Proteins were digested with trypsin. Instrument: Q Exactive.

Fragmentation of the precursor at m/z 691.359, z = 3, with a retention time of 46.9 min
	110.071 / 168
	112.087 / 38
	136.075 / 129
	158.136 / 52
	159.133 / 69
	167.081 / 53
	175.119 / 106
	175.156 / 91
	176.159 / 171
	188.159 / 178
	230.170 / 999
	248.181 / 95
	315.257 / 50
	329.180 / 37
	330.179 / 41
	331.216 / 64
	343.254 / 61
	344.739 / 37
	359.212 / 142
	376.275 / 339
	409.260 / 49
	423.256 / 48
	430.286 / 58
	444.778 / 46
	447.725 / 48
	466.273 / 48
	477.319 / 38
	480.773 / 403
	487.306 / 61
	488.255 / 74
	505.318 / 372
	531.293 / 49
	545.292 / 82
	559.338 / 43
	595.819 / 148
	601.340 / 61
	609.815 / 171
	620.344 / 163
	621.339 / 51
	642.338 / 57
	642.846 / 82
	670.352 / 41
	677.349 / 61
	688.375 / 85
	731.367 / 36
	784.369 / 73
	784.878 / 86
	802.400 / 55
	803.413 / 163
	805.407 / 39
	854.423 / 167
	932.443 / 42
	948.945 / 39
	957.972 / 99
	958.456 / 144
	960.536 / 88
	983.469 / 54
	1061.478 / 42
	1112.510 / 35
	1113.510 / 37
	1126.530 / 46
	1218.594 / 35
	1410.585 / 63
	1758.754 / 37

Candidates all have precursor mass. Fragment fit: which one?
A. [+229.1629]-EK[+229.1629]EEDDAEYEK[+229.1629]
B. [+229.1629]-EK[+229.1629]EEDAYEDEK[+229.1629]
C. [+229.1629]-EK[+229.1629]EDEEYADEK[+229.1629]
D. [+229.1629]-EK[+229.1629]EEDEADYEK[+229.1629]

C. b and y ions matched: 6 for A, 7 for B, 9 for C and 7 for D.

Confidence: firm, 98%
Identified fragments: 136.075 (imm(Y)), 230.170 (intact tag), 331.216 (a1), 359.212 (b1), 376.275 (y1), 423.256 (b3++), 480.773 (b4++), 487.306 (y2-H2O), 505.318 (y2), 545.292 (b5++), 609.815 (b6++), 620.344 (y3), 960.536 (b4)